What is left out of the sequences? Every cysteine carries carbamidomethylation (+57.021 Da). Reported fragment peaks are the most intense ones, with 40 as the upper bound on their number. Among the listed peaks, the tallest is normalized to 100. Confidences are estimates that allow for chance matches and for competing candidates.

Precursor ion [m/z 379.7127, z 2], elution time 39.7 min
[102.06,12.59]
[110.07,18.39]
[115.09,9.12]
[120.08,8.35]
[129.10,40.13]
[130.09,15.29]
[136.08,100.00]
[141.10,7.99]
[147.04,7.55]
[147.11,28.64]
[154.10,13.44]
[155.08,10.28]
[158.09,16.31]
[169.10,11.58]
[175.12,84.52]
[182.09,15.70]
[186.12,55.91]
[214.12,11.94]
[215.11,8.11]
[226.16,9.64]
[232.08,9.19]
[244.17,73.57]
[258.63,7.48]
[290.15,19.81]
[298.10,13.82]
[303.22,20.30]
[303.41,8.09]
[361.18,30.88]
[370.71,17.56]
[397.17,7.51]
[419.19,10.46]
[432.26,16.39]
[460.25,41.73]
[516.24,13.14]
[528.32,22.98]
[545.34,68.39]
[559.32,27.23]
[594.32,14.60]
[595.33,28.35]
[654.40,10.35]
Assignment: QAVVADR
Probability: 0.99
PTMs: none; Elemental formula: C31H55N11O11; Calculated mass: 757.4083 Da; Explained intensity: 27%; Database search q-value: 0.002; From protein: RutC family protein UK114 (UK114, Q9V3W0); Residues: 23-29; Organism: Drosophila melanogaster; Observed mass: 757.411 Da; Stretches of unproven order: Q1-A2
Annotation: y1-NH3 (158.09) | y1 (175.12) | b2-H2O (182.09) | y2 (290.15) | y3 (361.18) | precursor-H2O 2+ (370.71) | y4 (460.25) | y5 (559.32)

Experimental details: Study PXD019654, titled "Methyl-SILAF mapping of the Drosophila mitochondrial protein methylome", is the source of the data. Sample source (organism): Drosophila melanogaster. Cleavage enzyme: trypsin. Which fragmentation method? HCD.